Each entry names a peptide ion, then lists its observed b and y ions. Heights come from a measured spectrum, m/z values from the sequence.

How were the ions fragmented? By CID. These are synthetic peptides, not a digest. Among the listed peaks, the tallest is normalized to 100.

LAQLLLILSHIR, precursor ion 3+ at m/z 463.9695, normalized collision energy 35
-----
175.119|1 (y1)
185.128|12 (b2)
213.135|3 (y3 2+)
256.651|1 (y4 2+)
288.203|1 (y2)
313.187|7 (b3)
313.193|7 (y5 2+)
369.735|4 (y6 2+)
425.262|4 (y3)
426.271|15 (b4)
426.277|15 (y7 2+)
482.819|13 (y8 2+)
512.294|4 (y4)
539.355|28 (b5)
539.361|28 (y9 2+)
603.390|100 (y10 2+)
608.395|1 (b11 2+)
625.378|5 (y5)
638.909|31 (y11 2+)
652.439|3 (b6)
738.462|2 (y6)
765.523|1 (b7)
851.546|1 (y7)
878.607|1 (b8)
964.630|1 (y8)
965.639|1 (b9)
-----

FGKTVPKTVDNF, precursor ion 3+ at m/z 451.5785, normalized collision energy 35
-----
166.086|5 (y1)
167.100|1 (b3 2+)
205.097|1 (b2)
267.158|2 (b5 2+)
280.129|1 (y2)
315.684|1 (b6 2+)
333.192|1 (b3)
362.187|1 (y6 2+)
379.732|1 (b7 2+)
395.156|1 (y3)
410.714|3 (y7 2+)
434.240|2 (b4)
479.790|5 (b9 2+)
494.225|1 (y4)
510.772|1 (y9 2+)
533.308|5 (b5)
537.303|7 (b10 2+)
594.325|100 (b11 2+)
595.272|58 (y5)
603.330|1 (y11 2+)
630.361|1 (b6)
723.367|1 (y6)
758.456|1 (b7)
820.420|1 (y7)
1073.599|1 (b10)
-----

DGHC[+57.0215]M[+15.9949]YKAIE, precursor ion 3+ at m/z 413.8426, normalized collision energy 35
-----
148.060|22 (y1)
173.056|1 (b2)
235.576|1 (b4 2+)
261.145|1 (y2)
309.094|4 (b5 2+)
310.115|2 (b3)
312.174|1 (y5 2+)
332.182|1 (y3)
385.691|15 (y6 2+)
390.626|3 (b6 2+)
454.673|6 (b7 2+)
460.277|4 (y4)
465.707|2 (y7 2+)
470.145|1 (b4)
490.192|38 (b8 2+)
534.236|7 (y8 2+)
546.734|100 (b9 2+)
562.747|1 (y9 2+)
617.181|1 (b5)
623.340|4 (y5)
770.375|1 (y6)
780.244|4 (b6)
908.339|1 (b7)
930.406|1 (y7)
979.376|1 (b8)
-----

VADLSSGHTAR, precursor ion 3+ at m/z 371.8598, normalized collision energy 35
-----
171.113|8 (b2)
174.106|1 (y3 2+)
175.119|2 (y1)
242.635|1 (y4 2+)
246.156|1 (y2)
271.146|1 (y5 2+)
286.140|2 (b3)
314.662|3 (y6 2+)
347.204|1 (y3)
358.178|8 (y7 2+)
384.188|1 (b8 2+)
399.224|1 (b4)
414.720|7 (y8 2+)
434.712|1 (b9 2+)
472.233|100 (y9 2+)
484.263|1 (y4)
486.256|1 (b5)
507.752|27 (y10 2+)
541.284|1 (y5)
573.288|1 (b6)
628.316|1 (y6)
630.309|1 (b7)
715.348|1 (y7)
828.432|1 (y8)
-----

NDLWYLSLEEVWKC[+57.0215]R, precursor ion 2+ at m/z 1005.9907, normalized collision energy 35
-----
335.150|6 (y2)
343.161|13 (b3)
463.245|14 (y3)
529.241|10 (b4)
560.284|1 (y8 2+)
603.800|2 (y9 2+)
649.324|32 (y4)
660.342|3 (y10 2+)
692.304|13 (b5)
741.874|13 (y11 2+)
748.392|21 (y5)
805.388|8 (b6)
834.914|26 (y12 2+)
877.435|29 (y6)
891.456|59 (y13 2+)
892.420|4 (b7)
918.935|1 (b14 2+)
948.969|8 (y14 2+)
1006.477|1 (y7)
1119.562|32 (y8)
1134.547|4 (b9)
1206.594|100 (y9)
1263.589|4 (b10)
1319.678|60 (y10)
1362.658|5 (b11)
1482.741|52 (y11)
1548.737|3 (b12)
1668.820|14 (y12)
1676.832|1 (b13)
1781.904|1 (y13)
1836.863|2 (b14)
-----

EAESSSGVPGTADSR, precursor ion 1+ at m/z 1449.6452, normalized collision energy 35
-----
448.215|1 (y4)
504.194|1 (b5)
606.284|1 (y6)
703.337|34 (y7)
747.316|4 (b8)
802.405|2 (y8)
859.427|10 (y9)
946.459|11 (y10)
1002.437|1 (b11)
1033.491|9 (y11)
1120.523|100 (y12)
1188.501|1 (b13)
1249.566|7 (y13)
1275.534|3 (b14)
1320.603|57 (y14)
-----

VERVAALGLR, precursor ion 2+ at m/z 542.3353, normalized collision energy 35
-----
175.119|9 (y1)
229.118|5 (b2)
265.176|1 (y5 2+)
278.166|1 (b5 2+)
288.203|1 (y2)
345.224|6 (y3)
350.229|1 (y7 2+)
370.227|1 (b7 2+)
385.219|11 (b3)
398.737|3 (b8 2+)
428.280|100 (y8 2+)
455.279|1 (b9 2+)
458.309|7 (y4)
484.288|5 (b4)
492.801|6 (y9 2+)
529.346|11 (y5)
555.325|4 (b5)
600.383|24 (y6)
626.362|6 (b6)
699.451|31 (y7)
739.446|14 (b7)
796.468|18 (b8)
855.552|1 (y8)
909.552|24 (b9)
984.595|1 (y9)
-----

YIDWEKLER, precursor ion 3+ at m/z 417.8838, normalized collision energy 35
-----
152.584|1 (y2 2+)
175.119|4 (y1)
209.126|1 (y3 2+)
273.174|2 (y4 2+)
277.155|20 (b2)
304.162|3 (y2)
337.695|1 (y5 2+)
392.182|4 (b3)
417.246|1 (y3)
418.203|1 (b6 2+)
474.745|1 (b7 2+)
488.248|100 (y7 2+)
539.266|1 (b8 2+)
544.790|41 (y8 2+)
545.341|54 (y4)
578.261|1 (b4)
674.383|3 (y5)
707.304|1 (b5)
835.398|1 (b6)
860.462|1 (y6)
948.483|1 (b7)
975.489|1 (y7)
-----

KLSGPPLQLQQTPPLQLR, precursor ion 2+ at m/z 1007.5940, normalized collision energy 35
-----
288.203|1 (y2)
329.218|1 (b3)
386.240|1 (b4)
416.262|4 (y3)
483.293|1 (b5)
529.346|1 (y4)
580.345|2 (b6)
597.354|1 (y10 2+)
626.398|6 (y5)
646.372|1 (b12 2+)
661.383|1 (y11 2+)
693.429|6 (b7)
694.898|2 (b13 2+)
723.451|100 (y6)
743.425|1 (b14 2+)
766.451|1 (y13 2+)
814.978|29 (y14 2+)
821.488|8 (b8)
824.499|22 (y7)
843.489|7 (y15 2+)
863.996|1 (b16 2+)
887.005|3 (y16 2+)
920.538|1 (b17 2+)
934.572|13 (b9)
943.547|8 (y17 2+)
952.557|15 (y8)
1062.631|8 (b10)
1080.616|22 (y9)
1190.689|8 (b11)
1193.700|24 (y10)
1291.737|31 (b12)
1321.759|16 (y11)
1388.790|2 (b13)
1434.843|2 (y12)
1485.842|1 (b14)
1531.896|10 (y13)
1598.927|4 (b15)
1628.948|9 (y14)
1685.970|7 (y15)
1726.985|2 (b16)
1773.002|4 (y16)
1840.069|4 (b17)
1886.086|1 (y17)
-----

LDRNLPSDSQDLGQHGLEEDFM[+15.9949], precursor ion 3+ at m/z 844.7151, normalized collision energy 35
-----
250.135|1 (b4 2+)
313.122|6 (y2)
355.203|1 (b6 2+)
385.219|1 (b3)
428.149|4 (y3)
456.233|1 (b8 2+)
497.203|1 (y8 2+)
499.262|1 (b4)
557.191|4 (y4)
561.232|1 (y9 2+)
563.778|1 (b10 2+)
589.743|1 (y10 2+)
612.346|10 (b5)
621.291|4 (b11 2+)
646.285|2 (y11 2+)
677.833|4 (b12 2+)
686.234|5 (y5)
703.798|1 (y12 2+)
706.344|2 (b13 2+)
709.399|1 (b6)
767.828|2 (y13 2+)
770.374|3 (b14 2+)
796.431|2 (b7)
799.318|1 (y6)
811.344|5 (y14 2+)
856.339|1 (y7)
867.414|2 (b16 2+)
911.458|5 (b8)
912.373|2 (y16 2+)
923.956|30 (b17 2+)
960.899|14 (y17 2+)
988.477|48 (b18 2+)
993.398|2 (y8)
998.490|1 (b9)
1017.441|1 (y18 2+)
1052.998|54 (b19 2+)
1074.463|1 (y19 2+)
1110.512|59 (b20 2+)
1121.457|1 (y9)
1126.549|2 (b10)
1152.514|1 (y20 2+)
1178.478|5 (y10)
1184.046|100 (b21 2+)
1210.027|1 (y21 2+)
1241.576|3 (b11)
1291.562|1 (y11)
1354.660|1 (b12)
1406.589|1 (y12)
1411.681|1 (b13)
1539.740|1 (b14)
1621.680|1 (y14)
-----